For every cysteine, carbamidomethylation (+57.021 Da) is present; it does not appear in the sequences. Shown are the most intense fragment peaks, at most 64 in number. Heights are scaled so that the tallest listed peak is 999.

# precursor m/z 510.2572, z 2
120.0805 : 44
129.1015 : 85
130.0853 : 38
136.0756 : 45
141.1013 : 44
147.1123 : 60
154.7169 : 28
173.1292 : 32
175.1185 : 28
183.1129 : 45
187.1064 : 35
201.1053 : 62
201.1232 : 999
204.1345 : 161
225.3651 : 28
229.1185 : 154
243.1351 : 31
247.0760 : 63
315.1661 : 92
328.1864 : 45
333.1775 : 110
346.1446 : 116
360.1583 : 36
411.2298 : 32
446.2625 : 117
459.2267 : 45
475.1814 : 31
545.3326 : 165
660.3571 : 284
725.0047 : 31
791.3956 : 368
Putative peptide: DLMDVLEGK, 99%
Formula: C43H74N10O16S
Precursor mass error: -0.6 ppm
Precursor neutral mass: 1018.500 Da
Fragment annotation:
129.10	y1-H2O
130.09	y1-NH3
147.11	y1
187.11	y2-NH3
201.12	a2
204.13	y2
229.12	b2
243.14	internal LE
247.08	internal MD
315.17	y3-H2O
328.19	internal DVL
333.18	y3
346.14	internal MDV
360.16	b3
446.26	y4
459.23	internal LMDV
475.18	b4
545.33	y5
660.36	y6
791.40	y7

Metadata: Digestion protease: trypsin. Spectra from Q Exactive HF, fragmentation method HCD.